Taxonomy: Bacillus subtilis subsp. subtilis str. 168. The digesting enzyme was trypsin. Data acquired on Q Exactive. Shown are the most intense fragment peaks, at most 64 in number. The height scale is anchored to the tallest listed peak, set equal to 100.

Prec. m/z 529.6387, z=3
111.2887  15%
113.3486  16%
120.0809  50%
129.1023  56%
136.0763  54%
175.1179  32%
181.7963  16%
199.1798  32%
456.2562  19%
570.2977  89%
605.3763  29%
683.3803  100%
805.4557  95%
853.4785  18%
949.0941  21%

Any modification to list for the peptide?
No reportable modification.

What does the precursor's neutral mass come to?
1585.894 Da, from (m/z − 1.00728) × 3.

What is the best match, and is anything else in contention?
RALDNLVAEGLLFR
Estimated confidence: 0.99

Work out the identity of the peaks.
120.08 [imm. F]; 175.12 [y(1)+]; 456.26 [b(4)+]; 570.30 [b(5)+]; 605.38 [y(5)+]; 683.38 [b(6)+]; 805.46 [y(7)+]; 853.48 [b(8)+]

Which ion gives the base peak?
The peak at m/z 683.3803 is b(6)+: the first 6 residues (RALDNL), charge 1+.

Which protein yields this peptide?
HTH-type transcriptional regulator GmuR (gmuR, O05509), residues 45 to 58.